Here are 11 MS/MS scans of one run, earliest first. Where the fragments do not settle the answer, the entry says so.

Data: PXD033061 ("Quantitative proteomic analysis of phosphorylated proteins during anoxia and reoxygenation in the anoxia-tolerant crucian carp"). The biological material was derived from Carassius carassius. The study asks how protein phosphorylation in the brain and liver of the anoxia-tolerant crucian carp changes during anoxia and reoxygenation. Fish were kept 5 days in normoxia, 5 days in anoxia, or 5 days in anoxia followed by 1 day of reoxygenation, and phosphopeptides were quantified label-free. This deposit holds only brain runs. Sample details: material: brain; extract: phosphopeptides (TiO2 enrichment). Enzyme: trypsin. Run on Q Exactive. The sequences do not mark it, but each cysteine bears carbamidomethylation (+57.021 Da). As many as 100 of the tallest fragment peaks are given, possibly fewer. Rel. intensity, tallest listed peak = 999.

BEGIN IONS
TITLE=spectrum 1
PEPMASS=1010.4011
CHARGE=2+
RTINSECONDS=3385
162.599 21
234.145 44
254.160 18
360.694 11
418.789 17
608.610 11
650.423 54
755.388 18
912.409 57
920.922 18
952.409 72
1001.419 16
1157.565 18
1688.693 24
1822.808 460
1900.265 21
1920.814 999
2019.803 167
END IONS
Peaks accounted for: y2 +SK at 234.145, b2 +RP at 254.160, b6 at 755.388, b15-H3PO4 at 1688.693, precursor at 2019.803
Sequence: RPLQMEGEFS(+79.97)DDDADSK
Certainty: 60%
Lower-ranked matches: something else (40%)

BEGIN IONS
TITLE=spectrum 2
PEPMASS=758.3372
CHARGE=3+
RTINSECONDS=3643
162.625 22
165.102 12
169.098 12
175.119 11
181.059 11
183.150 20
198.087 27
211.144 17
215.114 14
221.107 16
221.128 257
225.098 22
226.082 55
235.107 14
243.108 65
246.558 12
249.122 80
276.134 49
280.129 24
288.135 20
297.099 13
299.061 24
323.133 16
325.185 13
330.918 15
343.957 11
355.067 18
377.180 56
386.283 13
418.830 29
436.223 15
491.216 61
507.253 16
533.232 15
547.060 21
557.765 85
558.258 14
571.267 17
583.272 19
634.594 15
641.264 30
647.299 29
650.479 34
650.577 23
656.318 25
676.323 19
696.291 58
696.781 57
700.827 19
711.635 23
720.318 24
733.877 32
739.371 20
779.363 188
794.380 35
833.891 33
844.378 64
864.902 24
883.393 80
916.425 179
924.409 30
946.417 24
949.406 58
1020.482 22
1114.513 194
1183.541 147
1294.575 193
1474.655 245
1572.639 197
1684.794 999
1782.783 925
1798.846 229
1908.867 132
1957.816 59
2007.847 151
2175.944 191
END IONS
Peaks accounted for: y1 +R at 175.119, y5 at 507.253, y8 +GSQ at 779.363, y9 +H at 916.425, y11 +PT at 1114.513, y11++ at 557.765, y12++ +S(+79.97) at 641.264, y14 +YQ at 1572.639, y16 +PL at 1782.783, b2 +TF at 249.122, b3 +Q at 377.180, b4 +N at 491.216, y12-H3PO4 at 1183.541, y13-H2O++ at 696.291, y13-NH3++ at 696.781, y14-H3PO4 at 1474.655, y15-H3PO4++ at 794.380, y16-H3PO4 at 1684.794, y17-H3PO4 at 1798.846, y18-NH3 at 2007.847, a2 at 221.128, internal PL-CO at 183.150, internal PL at 211.144, internal QN-CO at 215.114, internal QN at 243.108, internal FQ at 276.134, internal NPL at 325.185
Sequence: TFQNPLYQS(+79.97)PTHGSQSASSR
Certainty: 99%

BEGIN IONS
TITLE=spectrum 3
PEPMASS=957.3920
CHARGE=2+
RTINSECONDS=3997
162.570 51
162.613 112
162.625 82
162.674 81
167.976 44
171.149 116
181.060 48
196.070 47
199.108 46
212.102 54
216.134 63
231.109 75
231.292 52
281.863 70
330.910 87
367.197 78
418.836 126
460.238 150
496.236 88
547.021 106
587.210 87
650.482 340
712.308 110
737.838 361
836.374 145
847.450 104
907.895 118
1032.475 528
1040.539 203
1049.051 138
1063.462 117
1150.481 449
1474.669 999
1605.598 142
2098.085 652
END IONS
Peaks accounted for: y3 +YGK at 367.197, y4 +E at 496.236, y6 +SE at 712.308, y9 +TSY at 1063.462, y10 +S at 1150.481, y13 +PNL at 1474.669, y13++ at 737.838, y15-H3PO4++ at 836.374
Sequence: GSS(+79.97)QPNLSTSYSEEYGK
Certainty: 75%
Lower-ranked matches: GS(+79.97)SQPNLSTSYSEEYGK (10%)
These differ only in where the modification sits.

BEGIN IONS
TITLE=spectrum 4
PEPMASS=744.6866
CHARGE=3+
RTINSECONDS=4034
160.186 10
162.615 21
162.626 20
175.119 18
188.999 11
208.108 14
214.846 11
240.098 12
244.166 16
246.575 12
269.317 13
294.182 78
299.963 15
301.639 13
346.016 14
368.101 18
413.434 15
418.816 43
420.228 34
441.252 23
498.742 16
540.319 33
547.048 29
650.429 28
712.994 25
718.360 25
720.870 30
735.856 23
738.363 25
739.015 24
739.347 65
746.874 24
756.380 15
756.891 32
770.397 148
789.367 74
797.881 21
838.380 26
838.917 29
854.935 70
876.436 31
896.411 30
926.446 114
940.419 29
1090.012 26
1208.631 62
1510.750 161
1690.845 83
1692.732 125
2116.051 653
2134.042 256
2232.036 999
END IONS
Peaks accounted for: y2 +FK at 294.182, y3 +F at 441.252, y4 +V at 540.319, y10 at 1208.631, b7 at 770.397, b14++ at 789.367, b15 +D at 1692.732, b16++ +V at 896.411, b9-H3PO4 at 926.446, b15-H3PO4++ at 797.881, precursor-NH3+++ at 739.015
Sequence: RQQGNSVSS(+79.97)PKDNVDVFFK
Certainty: 75%
Lower-ranked matches: RQQGNSVS(+79.97)SPKDNVDVFFK (10%)
These differ only in where the modification sits.

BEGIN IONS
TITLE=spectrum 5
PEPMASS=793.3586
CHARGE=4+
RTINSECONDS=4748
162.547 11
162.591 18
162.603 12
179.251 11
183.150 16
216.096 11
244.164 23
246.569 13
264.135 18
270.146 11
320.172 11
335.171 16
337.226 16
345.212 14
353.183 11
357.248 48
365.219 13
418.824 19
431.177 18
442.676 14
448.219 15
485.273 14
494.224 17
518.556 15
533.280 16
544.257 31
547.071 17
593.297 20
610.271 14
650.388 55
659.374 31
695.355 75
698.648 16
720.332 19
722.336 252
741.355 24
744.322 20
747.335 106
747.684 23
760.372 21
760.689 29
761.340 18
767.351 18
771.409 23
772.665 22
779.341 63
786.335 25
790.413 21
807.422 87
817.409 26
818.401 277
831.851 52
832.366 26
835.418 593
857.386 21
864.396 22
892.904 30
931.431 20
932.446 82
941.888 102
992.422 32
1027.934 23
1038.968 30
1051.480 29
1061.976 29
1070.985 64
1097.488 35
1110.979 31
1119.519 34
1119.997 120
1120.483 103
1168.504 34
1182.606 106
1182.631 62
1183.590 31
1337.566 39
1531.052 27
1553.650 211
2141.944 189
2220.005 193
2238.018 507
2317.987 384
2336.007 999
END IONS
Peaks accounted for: y3 +PLK at 357.248, y7+++ at 270.146, y8++ +S at 448.219, y10 +SD at 1097.488, y15++ at 831.851, y17++ +GY at 941.888, y18++ +T at 992.422, y19++ +A at 1027.934, y20 +S at 2141.944, y21++ +P at 1119.997, y22 +P at 2336.007, y22++ at 1168.504, y22+++ at 779.341, y26+++ at 931.431, y28++++ +YS at 761.340, b4 at 494.224, b5 +V at 593.297, b6 +E at 722.336, b7 +I at 835.418, y16-H3PO4++ at 864.396, y17-H3PO4++ at 892.904, y21-H3PO4++ at 1070.985, y21-H2O++ at 1110.979, y22-H3PO4 at 2238.018, y22-H2O at 2317.987, y22-H3PO4++ at 1119.519, b7-H2O at 817.409, b7-NH3 at 818.401, a7 at 807.422, internal SGA at 216.096, internal PPSA at 353.183, internal SDVE at 431.177
Sequence: KYSDVEIPPSATGYSYAEDSDSGARS(+79.97)PLK
Certainty: 75%
Lower-ranked matches: KYSDVEIPPSATGYSYAEDSDS(+79.97)GARSPLK (15%)
These differ only in where the modification sits.

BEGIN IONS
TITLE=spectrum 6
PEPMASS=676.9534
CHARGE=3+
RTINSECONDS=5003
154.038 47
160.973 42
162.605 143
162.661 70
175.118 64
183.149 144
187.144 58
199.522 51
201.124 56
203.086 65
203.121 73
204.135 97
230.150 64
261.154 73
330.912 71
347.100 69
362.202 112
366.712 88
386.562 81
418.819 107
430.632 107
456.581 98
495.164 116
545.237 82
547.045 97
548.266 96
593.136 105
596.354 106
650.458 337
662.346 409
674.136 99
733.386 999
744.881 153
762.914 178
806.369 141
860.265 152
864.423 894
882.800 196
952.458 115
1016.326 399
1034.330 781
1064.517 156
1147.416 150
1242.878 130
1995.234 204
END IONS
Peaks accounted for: y2 +NK at 261.154, y3 +T at 362.202, y6 +SNV at 662.346, y7 +A at 733.386, y8 +M at 864.423, b4 at 593.136, b4-H3PO4 at 495.164, b7-H2O at 860.265, b7-H2O++ at 430.632, b9-H2O at 1034.330, b10-H2O at 1147.416, internal SL at 201.124, internal MA at 203.086
Sequence: (+42.01)-MDHS(+79.97)PSTSSLMASNVTNK
Certainty: 90%

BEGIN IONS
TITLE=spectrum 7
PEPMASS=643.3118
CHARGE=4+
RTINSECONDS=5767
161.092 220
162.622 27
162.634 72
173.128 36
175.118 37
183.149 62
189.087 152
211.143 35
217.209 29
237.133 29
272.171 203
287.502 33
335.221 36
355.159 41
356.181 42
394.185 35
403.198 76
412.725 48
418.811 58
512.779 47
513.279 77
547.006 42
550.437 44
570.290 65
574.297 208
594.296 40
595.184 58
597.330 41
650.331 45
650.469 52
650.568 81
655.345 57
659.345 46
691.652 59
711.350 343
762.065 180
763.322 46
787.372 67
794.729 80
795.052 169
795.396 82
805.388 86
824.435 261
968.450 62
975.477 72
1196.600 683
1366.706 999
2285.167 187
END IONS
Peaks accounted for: y1 +R at 175.118, y2 +P at 272.171, y5 +NST at 574.297, y6 +H at 711.350, y6++ at 356.181, y7 +L at 824.435, y7++ at 412.725, y9++ +SL at 512.779, y10++ +D at 570.290, y11 +G at 1196.600, y12++ +L at 655.345, y13 +G at 1366.706, y18++ at 968.450, y19+++ +H at 691.652, y22+++ +PLV at 794.729, b2 +TS at 189.087, a2 at 161.092, internal PL-CO at 183.149, internal PL at 211.143, internal VH at 237.133
Sequence: TSPLVHSDS(+79.97)SLGLGDSLLHNSTPR
Certainty: 45%
Lower-ranked matches: TSPLVHS(+79.97)DSSLGLGDSLLHNSTPR (30%); TSPLVHSDSS(+79.97)LGLGDSLLHNSTPR (20%)
These differ only in where the modification sits.

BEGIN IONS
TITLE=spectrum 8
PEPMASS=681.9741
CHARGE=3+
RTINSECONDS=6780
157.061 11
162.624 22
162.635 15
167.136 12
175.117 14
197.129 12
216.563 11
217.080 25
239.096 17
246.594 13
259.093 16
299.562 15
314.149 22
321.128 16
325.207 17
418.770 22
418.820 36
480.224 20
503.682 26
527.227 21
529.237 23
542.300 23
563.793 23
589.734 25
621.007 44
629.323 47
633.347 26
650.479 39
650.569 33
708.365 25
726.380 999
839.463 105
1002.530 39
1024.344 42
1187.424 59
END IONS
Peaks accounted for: y4 at 542.300, y5 +S at 629.323, y6 +P at 726.380, y7 +L at 839.463, y8 +Y at 1002.530, b2 +TD at 217.080, y6-H2O at 708.365, b5-H3PO4 at 529.237, b11-H2O at 1187.424
Sequence: TDSRS(+79.97)PGSSSYLPSFFTK
Certainty: 55%
Lower-ranked matches: TDS(+79.97)RSPGSSSYLPSFFTK (15%); TDSRSPGS(+79.97)SSYLPSFFTK (5%); TDSRSPGSS(+79.97)SYLPSFFTK (5%); something else (20%)
These differ only in where the modification sits.

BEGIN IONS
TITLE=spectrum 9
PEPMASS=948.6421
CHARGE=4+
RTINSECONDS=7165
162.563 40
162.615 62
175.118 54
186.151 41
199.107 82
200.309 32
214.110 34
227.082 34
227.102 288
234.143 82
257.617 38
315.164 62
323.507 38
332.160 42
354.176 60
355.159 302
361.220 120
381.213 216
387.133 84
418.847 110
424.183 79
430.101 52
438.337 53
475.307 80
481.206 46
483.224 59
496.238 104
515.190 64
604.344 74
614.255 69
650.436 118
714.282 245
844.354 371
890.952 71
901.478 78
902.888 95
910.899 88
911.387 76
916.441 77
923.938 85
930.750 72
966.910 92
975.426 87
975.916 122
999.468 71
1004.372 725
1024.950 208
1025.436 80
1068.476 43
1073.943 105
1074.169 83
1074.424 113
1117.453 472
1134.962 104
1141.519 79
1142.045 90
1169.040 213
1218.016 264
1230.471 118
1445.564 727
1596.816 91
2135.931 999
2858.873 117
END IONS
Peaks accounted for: y2 +SK at 234.143, y3 +F at 381.213, y4 +D at 496.238, y18++ at 1073.943, y19++ +S at 1117.453, b5 at 614.255, b7 +TE at 844.354, b8 +C at 1004.372, b10 +PE at 1230.471, b12 +QS at 1445.564, y16-H3PO4++ at 910.899, y17-H3PO4++ at 975.426, y18-H3PO4++ at 1024.950, y19-H3PO4 at 2135.931, y19-H3PO4++ at 1068.476, internal PE-CO at 199.107, internal PE at 227.102, internal PQQ at 354.176, internal PEQ at 355.159, internal ECP at 387.133, internal CPEQ at 515.190
Sequence: MPQQETECPEQSLSVECGQES(+79.97)PEHSFALDFSK
Certainty: 60%
Lower-ranked matches: MPQQETECPEQSLSVECGQESPEHS(+79.97)FALDFSK (30%)
These differ only in where the modification sits.

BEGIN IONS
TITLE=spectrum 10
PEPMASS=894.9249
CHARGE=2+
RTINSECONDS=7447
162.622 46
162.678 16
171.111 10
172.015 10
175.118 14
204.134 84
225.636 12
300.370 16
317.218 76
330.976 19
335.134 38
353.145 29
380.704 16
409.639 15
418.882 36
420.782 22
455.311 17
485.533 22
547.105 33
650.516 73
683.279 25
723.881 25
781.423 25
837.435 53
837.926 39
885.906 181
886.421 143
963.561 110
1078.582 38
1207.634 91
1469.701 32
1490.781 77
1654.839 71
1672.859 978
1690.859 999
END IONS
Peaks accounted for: y2 +GK at 204.134, y3 +L at 317.218, y8 at 963.561, y9 +D at 1078.582, y10 +E at 1207.634, y13-H3PO4 at 1490.781, y14-H3PO4++ at 781.423, precursor-NH3++ at 886.421
Sequence: EAS(+79.97)TLEDETRFILGK
Certainty: 60%
Lower-ranked matches: EAST(+79.97)LEDETRFILGK (35%)
These differ only in where the modification sits.

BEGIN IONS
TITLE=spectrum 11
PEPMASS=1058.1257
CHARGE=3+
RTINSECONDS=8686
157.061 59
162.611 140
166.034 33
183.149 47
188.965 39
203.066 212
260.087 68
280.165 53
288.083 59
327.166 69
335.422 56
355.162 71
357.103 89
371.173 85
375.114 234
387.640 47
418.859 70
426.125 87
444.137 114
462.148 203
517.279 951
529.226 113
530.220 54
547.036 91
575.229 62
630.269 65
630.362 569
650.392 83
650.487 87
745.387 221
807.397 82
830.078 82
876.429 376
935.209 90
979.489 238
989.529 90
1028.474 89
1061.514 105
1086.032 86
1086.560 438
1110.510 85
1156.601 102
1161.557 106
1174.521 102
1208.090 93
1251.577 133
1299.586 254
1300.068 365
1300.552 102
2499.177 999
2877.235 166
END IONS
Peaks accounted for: y4 at 517.279, y5 +L at 630.362, y6 +D at 745.387, y7 +M at 876.429, y9 +PI at 1086.560, y17++ at 1028.474, y19++ +EY at 1174.521, y21++ +SY at 1299.586, b2 +SD at 203.066, b3 +G at 260.087, b4 +D at 375.114, b5 +S at 462.148, b6 +I at 575.229, y17-H3PO4++ at 979.489, b4-H2O at 357.103, b5-H2O at 444.137, internal DGD at 288.083, internal LPC at 371.173
Sequence: SDGDSISYEYSSLKEEES(+79.97)PIMDLPCLK
Certainty: 80%
Lower-ranked matches: SDGDSISYEYSS(+79.97)LKEEESPIMDLPCLK (10%); SDGDSISYEYS(+79.97)SLKEEESPIMDLPCLK (10%)
These differ only in where the modification sits.